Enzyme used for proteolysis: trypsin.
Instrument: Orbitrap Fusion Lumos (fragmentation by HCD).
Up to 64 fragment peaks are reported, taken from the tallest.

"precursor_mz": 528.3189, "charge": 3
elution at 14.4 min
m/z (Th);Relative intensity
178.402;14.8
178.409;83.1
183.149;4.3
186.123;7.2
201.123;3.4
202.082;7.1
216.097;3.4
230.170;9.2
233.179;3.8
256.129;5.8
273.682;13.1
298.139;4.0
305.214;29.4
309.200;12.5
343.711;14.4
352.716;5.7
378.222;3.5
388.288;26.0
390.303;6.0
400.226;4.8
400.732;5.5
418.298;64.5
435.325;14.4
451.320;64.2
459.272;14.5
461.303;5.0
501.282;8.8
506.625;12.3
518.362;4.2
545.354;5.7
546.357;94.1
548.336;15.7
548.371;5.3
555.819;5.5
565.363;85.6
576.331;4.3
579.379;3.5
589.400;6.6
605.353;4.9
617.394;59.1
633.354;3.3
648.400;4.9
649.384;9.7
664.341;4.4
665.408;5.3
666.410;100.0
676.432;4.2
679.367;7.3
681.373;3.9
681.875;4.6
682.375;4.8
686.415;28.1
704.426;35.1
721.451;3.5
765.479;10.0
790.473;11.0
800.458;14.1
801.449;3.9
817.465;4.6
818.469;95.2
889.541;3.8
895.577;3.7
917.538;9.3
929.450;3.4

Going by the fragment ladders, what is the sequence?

The precursor has m/z 528.3189 and charge 3+, which gives a neutral mass of 1581.935 Da.

y series, reading in from the C-terminus, initial value water plus a proton (19.018):
y1 451.320: +432.302 = K(+304.21)
y2 565.363: +114.043 = N
y3 666.410: +101.047 = T
y4 765.479: +99.069 = V
From the last y ion to the whole peptide (MH+): 817.46 = unidentified residues

From a start of one proton (1.007), the b ions read from the N-terminal end:
b1 418.298: +417.291 = L/I with the terminal +304.21
b2 546.357: +128.059 = Q
b3 617.394: +71.037 = A
b4 704.426: +87.032 = S
b5 818.469: +114.043 = N
b6 917.538: +99.069 = V
From: last b ion; to: whole peptide (MH+ - H2O); difference: 647.39 = unidentified residues

(tmtpro)-LQASNVTNK(tmtpro) matches; calculated mass 1581.934 Da. Telling L from I takes more than these masses.

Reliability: high, 99%
Interpreted peaks:
m/z 201.123: int VT
m/z 202.082: int SN
m/z 216.097: int TN
m/z 305.214: cleaved tag
m/z 390.303: a1
m/z 418.298: b1
m/z 451.320: y1
m/z 518.362: a2
m/z 546.357: b2
m/z 548.336: y2-NH3
m/z 565.363: y2
m/z 589.400: a3
m/z 617.394: b3
m/z 648.400: y3-H2O
m/z 649.384: y3-NH3
m/z 666.410: y3
m/z 676.432: a4
m/z 686.415: b4-H2O
m/z 704.426: b4
m/z 765.479: y4
m/z 790.473: a5
m/z 800.458: b5-H2O
m/z 801.449: b5-NH3
m/z 818.469: b5
m/z 889.541: a6
m/z 917.538: b6